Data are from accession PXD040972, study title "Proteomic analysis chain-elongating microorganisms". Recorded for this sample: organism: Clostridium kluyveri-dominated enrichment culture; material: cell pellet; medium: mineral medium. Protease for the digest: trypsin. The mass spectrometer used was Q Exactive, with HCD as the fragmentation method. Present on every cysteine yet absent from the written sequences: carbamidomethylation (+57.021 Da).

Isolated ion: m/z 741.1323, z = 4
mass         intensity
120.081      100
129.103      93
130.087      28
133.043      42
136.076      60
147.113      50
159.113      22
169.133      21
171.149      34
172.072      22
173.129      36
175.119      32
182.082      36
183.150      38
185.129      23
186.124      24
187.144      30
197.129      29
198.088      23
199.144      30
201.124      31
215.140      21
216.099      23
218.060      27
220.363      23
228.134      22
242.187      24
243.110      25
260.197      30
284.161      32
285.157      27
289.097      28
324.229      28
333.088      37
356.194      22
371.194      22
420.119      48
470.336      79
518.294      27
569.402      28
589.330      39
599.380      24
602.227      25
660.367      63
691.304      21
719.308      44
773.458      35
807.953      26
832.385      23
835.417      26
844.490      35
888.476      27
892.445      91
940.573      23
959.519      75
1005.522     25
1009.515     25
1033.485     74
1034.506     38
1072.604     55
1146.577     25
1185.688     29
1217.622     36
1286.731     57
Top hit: VSCGDSIILGNACGASLTLLDALAANKEK, 90%
Mods: only the fixed ones | Molecular formula: C124H213N35O44S2 | Theoretical neutral mass: 2960.4947 Da | Precursor error: +1.8 ppm | Intensity explained: 44% | Backbone bonds with an ion: 13 of 28 | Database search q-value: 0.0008 | Neutral mass: 2960.500 Da | Residues the ladder does not order: V1-I7, L9-C13, G14-L17, N26-E28
Labelled peaks: 129.103 [y1-H2O+] | 959.519 [y9+] | 660.367 [y6+] | 1286.731 [y12+] | 1072.604 [y10+] | 147.113 [y1+] | 420.119 [SCGD internal] | 719.308 [b7+] | 133.043 [imm(C(cam))] | 589.330 [y5+] | 333.088 [CGD internal] | 844.490 [y8+] | 773.458 [y7+] | 1185.688 [y11+] | 289.097 [ACG internal] | 130.087 [y1-NH3+] | 518.294 [y4+] | 285.157 [LGN internal] | 807.953 [y16++] | 243.110 [GNA internal] | 832.385 [b8+] | 198.088 [GAS-H2O internal] | 216.099 [GAS internal] | 159.113 [a2+] | 356.194 [LGNA internal] | 371.194 [DALA internal] | 691.304 [a7+]